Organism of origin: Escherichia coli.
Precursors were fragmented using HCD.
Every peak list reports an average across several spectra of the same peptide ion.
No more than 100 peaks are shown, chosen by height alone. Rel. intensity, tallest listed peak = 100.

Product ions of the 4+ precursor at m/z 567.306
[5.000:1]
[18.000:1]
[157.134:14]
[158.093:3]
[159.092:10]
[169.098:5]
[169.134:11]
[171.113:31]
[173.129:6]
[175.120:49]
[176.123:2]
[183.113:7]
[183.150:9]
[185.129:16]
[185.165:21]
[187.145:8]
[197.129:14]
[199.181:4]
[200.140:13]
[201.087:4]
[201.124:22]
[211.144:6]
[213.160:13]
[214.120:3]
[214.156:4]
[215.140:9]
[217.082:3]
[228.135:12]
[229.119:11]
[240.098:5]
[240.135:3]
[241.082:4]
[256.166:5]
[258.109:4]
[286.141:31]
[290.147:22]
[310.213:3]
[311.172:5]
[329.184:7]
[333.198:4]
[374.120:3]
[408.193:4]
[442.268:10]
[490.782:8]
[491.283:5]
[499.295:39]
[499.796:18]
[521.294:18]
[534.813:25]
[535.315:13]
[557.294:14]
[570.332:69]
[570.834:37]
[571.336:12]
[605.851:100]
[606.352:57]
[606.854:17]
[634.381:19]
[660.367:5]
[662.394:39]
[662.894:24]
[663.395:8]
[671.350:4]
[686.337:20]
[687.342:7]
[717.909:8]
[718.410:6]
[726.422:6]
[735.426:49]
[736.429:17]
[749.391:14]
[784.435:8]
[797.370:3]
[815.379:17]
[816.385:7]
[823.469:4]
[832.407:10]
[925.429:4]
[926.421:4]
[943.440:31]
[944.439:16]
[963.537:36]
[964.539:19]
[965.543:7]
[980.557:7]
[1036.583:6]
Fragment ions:
ion	m/z
internal-LA-CO	157.134
y1-NH3	158.093
internal-AP	169.098
internal-PV-CO	169.134
y1	175.120
y1 M+1	176.123
b2-NH3	183.113
internal-LA	185.129
internal-VI-CO	185.165
internal-PV	197.129
b2	200.140
internal-AE	201.087
internal-ID-CO	201.124
internal-VI	213.160
internal-AAA	214.120
internal-ID	229.119
internal-EQ-H2O	240.098
internal-AAP	240.135
internal-LAA	256.166
internal-EQ	258.109
y2	290.147
internal-PVI	310.213
b3-H2O	311.172
b3	329.184
y8+++	333.198
internal-DEE	374.120
b7++	408.193
b4	442.268
y8-NH3++	490.782
y8-NH3++ M+1	491.283
y8++	499.295
y8++ M+1	499.796
y9++	534.813
y9++ M+1	535.315
b5	557.294
y10++	570.332
y10++ M+1	570.834
y10++ M+2	571.336
y11++	605.851
y11++ M+1	606.352
y11++ M+2	606.854
y12++	662.394
y12++ M+1	662.894
y12++ M+2	663.395
y5-NH3	671.350
b6	686.337
b6 M+1	687.342
y13-NH3++	717.909
y13-NH3++ M+1	718.410
y13++	726.422
y6-NH3	784.435
b7-H2O	797.370
b7	815.379
b7 M+1	816.385
b8-H2O	925.429
b8-NH3	926.421
b8	943.440
b8 M+1	944.439
y8-NH3	980.557
Possible identities:
1. KAEIDEEQLAAAPVIIREDR - 0.75
2. KAEIN[Deamidated]EEQLAAAPVIIREDR - 0.15